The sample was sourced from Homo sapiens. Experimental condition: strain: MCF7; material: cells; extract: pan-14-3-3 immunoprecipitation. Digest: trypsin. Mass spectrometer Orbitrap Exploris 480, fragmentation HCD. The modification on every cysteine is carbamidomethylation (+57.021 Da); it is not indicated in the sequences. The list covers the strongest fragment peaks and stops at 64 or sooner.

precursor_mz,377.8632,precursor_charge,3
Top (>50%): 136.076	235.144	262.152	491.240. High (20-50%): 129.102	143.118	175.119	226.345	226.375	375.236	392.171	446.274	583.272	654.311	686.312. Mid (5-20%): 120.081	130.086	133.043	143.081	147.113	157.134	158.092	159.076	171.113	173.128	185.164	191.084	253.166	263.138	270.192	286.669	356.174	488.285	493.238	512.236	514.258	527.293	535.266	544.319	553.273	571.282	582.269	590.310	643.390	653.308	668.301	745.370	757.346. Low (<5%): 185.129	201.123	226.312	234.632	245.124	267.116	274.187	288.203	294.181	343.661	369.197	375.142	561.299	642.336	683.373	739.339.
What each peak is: {"175.12": "y1+", "262.15": "y2+", "375.24": "y3+", "446.27": "y4+", "561.30": "y5+", "270.19": "b2+", "514.26": "b4+", "571.28": "b5+", "686.31": "b6+", "343.66": "b6++", "757.35": "b7+", "158.09": "y1-NH3+", "245.12": "y2-NH3+", "253.17": "b2-NH3+", "553.27": "b5-H2O+", "668.30": "b6-H2O+", "739.34": "b7-H2O+"}
Candidates:
1. LREN(+0.98)GDALSR, probability 98%
Modified residues: deamidation on N4
Molecular formula: C45H78N16O18
Calculated mass: 1130.5680 Da
Mass error: -0.2 ppm
Cleavages seen: 7 of 9
Source protein: Cadherin EGF LAG seven-pass G-type receptor 2 (CELSR2, Q9HCU4)
Position in protein: 2811-2820
Precursor neutral mass: 1130.568 Da
Stretches of unproven order: L1-R2, E3-N4